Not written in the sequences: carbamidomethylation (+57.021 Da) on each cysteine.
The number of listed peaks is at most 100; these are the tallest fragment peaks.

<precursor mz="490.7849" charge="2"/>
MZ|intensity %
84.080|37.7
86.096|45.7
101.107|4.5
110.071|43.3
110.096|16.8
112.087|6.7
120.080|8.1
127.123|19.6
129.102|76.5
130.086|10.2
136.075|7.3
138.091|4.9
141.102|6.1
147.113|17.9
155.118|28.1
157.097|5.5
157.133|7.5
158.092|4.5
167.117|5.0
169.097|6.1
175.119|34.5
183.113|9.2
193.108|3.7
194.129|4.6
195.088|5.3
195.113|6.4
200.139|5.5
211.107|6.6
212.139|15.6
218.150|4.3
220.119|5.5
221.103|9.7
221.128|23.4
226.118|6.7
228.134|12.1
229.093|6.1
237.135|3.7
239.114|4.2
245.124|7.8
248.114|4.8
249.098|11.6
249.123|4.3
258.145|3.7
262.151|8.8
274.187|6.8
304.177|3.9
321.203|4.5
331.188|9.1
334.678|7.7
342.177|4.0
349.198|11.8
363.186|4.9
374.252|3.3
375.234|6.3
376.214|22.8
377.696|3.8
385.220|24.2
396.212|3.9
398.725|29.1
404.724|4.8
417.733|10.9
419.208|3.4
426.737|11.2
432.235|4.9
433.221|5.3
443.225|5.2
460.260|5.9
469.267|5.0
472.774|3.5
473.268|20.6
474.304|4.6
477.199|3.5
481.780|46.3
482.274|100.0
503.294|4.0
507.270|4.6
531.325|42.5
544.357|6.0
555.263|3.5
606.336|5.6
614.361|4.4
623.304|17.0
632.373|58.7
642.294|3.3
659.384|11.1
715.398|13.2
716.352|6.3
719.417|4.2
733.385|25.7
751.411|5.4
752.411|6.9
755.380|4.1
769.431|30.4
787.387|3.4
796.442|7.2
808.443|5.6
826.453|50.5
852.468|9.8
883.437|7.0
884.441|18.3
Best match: [+26.0157]-KGHTGVISR
Estimated probability: 90%
Runners-up: none
Modifications: an acetaldehyde adduct on the N-terminus
Theoretical neutral mass: 979.5563 Da
Precursor error: -1.1 ppm
Explained intensity: 63%
From protein: Succinate--CoA ligase [ADP-forming] subunit alpha (sucD, A0A0H5B3L8)
Position in protein: 145-153
Organism: Prevotella intermedia
Observed mass: 979.555 Da
Residues the ladder does not order: none
Peak labels:
84.080 imm(K-NH3)
86.096 imm(L/I)
101.107 imm(K)
110.071 imm(H)
112.087 imm(R-NH3)
127.123 a1
129.102 int(GV-CO)
155.118 b1
157.097 int(GV)
158.092 y1-NH3
175.119 y1
194.129 b2-H2O
195.088 int(GH)
195.113 b2-NH3
212.139 b2
221.103 int(HT-H2O)
239.114 int(HT)
245.124 y2-NH3
258.145 int(TGV)
262.151 y2
321.203 a3
331.188 b3-H2O
349.198 b3
375.234 y3
376.214 y7-H2O++
385.220 y7++
404.724 y8-H2O++
432.235 b4-H2O
433.221 b4-NH3
474.304 y4
481.780 p-H2O++
482.274 p-NH3++
507.270 b5
531.325 y5
606.336 b6
614.361 y6-H2O
632.373 y6
719.417 b7
752.411 y7-NH3
769.431 y7
808.443 y8-H2O
826.453 y8

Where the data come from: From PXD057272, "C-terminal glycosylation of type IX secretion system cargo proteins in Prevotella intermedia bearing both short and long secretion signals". Organism: Prevotella intermedia ATCC 25611 = DSM 20706. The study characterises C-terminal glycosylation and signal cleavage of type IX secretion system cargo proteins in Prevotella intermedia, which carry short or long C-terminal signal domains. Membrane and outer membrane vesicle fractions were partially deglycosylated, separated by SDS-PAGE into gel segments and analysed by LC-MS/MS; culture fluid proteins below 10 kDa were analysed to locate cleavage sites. Conditions of this sample: strain: ATCC 25611; medium: brain-heart infusion and tryptic soy broth with hemin, vitamin K and cysteine; time: 24 h growth. Proteolytic enzyme: trypsin. MS instrument: Orbitrap Fusion Lumos.